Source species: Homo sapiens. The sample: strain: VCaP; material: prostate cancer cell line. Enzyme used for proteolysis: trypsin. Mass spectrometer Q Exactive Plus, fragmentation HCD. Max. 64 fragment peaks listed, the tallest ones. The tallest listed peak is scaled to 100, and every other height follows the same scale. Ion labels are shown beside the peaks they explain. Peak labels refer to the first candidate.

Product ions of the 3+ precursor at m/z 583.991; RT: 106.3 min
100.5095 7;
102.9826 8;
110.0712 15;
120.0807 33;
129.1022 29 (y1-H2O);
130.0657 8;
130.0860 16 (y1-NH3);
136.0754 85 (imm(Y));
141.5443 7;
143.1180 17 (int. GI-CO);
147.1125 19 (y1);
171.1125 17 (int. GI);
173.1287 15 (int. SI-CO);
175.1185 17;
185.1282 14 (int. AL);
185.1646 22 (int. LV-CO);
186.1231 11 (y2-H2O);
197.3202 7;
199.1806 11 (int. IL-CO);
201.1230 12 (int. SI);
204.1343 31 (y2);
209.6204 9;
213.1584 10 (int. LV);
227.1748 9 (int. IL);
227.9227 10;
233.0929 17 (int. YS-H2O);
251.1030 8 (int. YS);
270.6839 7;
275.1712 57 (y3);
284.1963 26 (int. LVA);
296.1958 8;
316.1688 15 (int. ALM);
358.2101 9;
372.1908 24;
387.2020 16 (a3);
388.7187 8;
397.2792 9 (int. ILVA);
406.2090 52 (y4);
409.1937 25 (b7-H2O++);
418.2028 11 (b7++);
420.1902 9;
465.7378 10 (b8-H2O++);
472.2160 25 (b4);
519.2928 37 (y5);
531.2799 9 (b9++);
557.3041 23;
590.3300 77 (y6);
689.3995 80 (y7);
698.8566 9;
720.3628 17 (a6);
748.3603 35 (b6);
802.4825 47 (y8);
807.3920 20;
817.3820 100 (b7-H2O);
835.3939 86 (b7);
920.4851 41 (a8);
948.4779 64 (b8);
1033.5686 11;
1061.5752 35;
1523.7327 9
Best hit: REEGIYSILVALMAGK (very high, 99%)
Monoisotopic mass: 1748.9495 Da | Intensity explained: 80% | Cleavages seen: 11 of 15